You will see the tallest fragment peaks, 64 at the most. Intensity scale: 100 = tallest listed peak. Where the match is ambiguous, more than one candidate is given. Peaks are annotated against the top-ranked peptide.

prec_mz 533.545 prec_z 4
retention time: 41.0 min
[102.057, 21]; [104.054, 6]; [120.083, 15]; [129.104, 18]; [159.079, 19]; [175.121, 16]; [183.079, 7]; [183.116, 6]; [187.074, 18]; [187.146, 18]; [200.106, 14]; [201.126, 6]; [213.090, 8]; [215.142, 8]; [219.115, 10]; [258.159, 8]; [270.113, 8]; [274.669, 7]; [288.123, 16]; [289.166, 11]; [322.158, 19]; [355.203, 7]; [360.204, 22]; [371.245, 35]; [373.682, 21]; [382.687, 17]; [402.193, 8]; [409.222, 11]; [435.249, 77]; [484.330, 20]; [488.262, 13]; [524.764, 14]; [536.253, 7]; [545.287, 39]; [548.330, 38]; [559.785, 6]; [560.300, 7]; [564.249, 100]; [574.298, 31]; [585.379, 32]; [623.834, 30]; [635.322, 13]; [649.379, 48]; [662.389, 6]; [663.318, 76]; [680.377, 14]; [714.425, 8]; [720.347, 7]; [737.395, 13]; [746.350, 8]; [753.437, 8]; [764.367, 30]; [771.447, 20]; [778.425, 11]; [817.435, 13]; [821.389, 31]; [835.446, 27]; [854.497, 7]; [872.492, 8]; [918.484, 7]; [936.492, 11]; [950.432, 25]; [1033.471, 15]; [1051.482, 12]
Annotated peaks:
ion	m/z
E immonium	102.057
y1	175.121
b2-NH3	183.116
y3	289.166
y4	360.204
y5	488.262
b9 2+	524.764
y6	545.287
b10 2+	574.298
b11 2+	623.834
b12 2+	680.377
b13 2+	737.395
Sequences that fit:
- KAIEEHQPDVVLNIGQAGGR: 0.99
Modifications: none; Share of listed intensity explained: 19%; Bond coverage: 10 of 19; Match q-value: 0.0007; From protein: Pyrrolidone-carboxylate peptidase (pcp, A0AAW9JSJ0); Residues: 53-72; Protein's organism: Carnobacterium maltaromaticum; Neutral mass: 2130.151 Da

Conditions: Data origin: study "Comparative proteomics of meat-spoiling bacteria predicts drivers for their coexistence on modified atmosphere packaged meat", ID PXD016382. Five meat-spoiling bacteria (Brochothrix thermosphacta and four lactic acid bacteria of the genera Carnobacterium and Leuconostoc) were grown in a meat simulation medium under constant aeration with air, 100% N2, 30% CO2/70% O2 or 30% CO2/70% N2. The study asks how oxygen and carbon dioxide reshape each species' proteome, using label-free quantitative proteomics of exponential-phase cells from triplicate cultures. The peptides result from digestion with trypsin. Mass spectrometer Q Exactive HF-X, fragmentation HCD.